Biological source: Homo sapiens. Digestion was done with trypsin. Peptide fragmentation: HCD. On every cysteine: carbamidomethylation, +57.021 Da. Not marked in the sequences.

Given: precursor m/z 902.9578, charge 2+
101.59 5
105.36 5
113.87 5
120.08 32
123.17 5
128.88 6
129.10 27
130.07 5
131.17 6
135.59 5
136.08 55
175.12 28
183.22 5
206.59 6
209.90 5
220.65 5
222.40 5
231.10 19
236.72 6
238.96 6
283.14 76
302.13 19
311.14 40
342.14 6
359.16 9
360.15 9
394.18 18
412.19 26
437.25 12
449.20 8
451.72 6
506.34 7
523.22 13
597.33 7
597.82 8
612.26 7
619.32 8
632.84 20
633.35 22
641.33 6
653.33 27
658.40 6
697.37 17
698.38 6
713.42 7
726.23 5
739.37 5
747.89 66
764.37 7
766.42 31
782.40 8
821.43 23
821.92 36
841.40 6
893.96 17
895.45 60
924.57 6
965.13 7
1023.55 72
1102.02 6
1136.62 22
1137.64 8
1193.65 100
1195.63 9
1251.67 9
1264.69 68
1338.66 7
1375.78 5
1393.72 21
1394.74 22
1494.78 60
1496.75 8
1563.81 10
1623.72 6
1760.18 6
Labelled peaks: y1 +R at 175.12, y3 +YV at 437.25, y5 +SE at 653.33, y6 +L at 766.42, y7 +E at 895.45, y8 +K at 1023.55, y9 +L at 1136.62, y10 +G at 1193.65, y10++ at 597.33, y11 +A at 1264.69, y11++ at 632.84, y12 +E at 1393.72, y12++ at 697.37, y13 +T at 1494.78, y13++ at 747.89, y14++ +F at 821.43, b2 +YF at 311.14, b3 +T at 412.19, y13-NH3++ at 739.37, b3-H2O at 394.18, a2 at 283.14, precursor-H2O++ at 893.96, internal-TE at 231.10, internal-TEA at 302.13, internal-TEAG at 359.16, internal-FTEA at 449.20, F immonium at 120.08, Y immonium at 136.08, y11++ isotope at 633.35, y12 isotope at 1394.74
Proposed peptide: YFTEAGLKELSEYVR
Reliability: very strong, 99%
PTMs: none
Precursor error: -1.8 ppm
Share of listed intensity explained: 74%
Species: Homo sapiens
Precursor neutral mass: 1803.901 Da